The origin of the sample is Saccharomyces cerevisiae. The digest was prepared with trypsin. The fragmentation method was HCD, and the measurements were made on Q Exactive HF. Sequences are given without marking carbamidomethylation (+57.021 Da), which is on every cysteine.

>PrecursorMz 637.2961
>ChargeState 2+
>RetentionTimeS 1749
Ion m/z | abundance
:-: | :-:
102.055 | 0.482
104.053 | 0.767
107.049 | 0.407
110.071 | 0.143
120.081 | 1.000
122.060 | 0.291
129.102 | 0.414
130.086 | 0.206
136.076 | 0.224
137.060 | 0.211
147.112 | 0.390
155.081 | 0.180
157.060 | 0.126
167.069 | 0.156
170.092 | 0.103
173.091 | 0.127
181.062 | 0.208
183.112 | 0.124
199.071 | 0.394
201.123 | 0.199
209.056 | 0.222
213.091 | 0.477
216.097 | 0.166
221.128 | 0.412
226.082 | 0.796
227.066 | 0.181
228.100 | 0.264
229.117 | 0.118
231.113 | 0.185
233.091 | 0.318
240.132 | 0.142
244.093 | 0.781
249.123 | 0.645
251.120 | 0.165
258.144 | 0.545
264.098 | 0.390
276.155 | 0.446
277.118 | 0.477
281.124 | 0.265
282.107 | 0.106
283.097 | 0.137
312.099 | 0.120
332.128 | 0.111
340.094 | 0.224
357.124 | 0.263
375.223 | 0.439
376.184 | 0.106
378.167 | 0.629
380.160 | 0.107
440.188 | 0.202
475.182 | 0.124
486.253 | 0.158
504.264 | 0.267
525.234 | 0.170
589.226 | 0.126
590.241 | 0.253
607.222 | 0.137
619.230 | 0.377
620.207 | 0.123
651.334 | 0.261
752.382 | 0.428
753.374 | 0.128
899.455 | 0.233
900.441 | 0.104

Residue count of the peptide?
It has 10 residues.

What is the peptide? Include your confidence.
ENMFTFEVEK
Estimated confidence: good, 90%

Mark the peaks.
| m/z | ion |
|---|---|
| 102.055 | a1 |
| 104.053 | immonium M |
| 120.081 | immonium F |
| 129.102 | y1-H2O |
| 130.086 | y1-NH3 |
| 147.112 | y1 |
| 201.123 | int(EV-CO) |
| 216.097 | a2 |
| 221.128 | int(FT-CO) |
| 226.082 | b2-H2O |
| 227.066 | b2-NH3 |
| 229.117 | int(EV) |
| 231.113 | int(FT-H2O) |
| 244.093 | b2 |
| 249.123 | int(FT) |
| 258.144 | y2-H2O |
| 276.155 | y2 |
| 277.118 | int(FE) |
| 357.124 | b3-H2O |
| 375.223 | y3 |
| 376.184 | int(FEV) |
| 378.167 | int(TFE) |
| 486.253 | y4-H2O |
| 504.264 | y4 |
| 525.234 | int(FTFE) |
| 651.334 | y5 |
| 752.382 | y6 |
| 899.455 | y7 |

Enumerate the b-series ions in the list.
b2.

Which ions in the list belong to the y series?
y1, y2, y3, y4, y5, y6 and y7.

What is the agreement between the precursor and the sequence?
The deviation from the calculated m/z of 637.2921 is +6.3 ppm.

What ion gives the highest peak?
At m/z 120.081: immonium F, corresponding to the immonium ion of phenylalanine.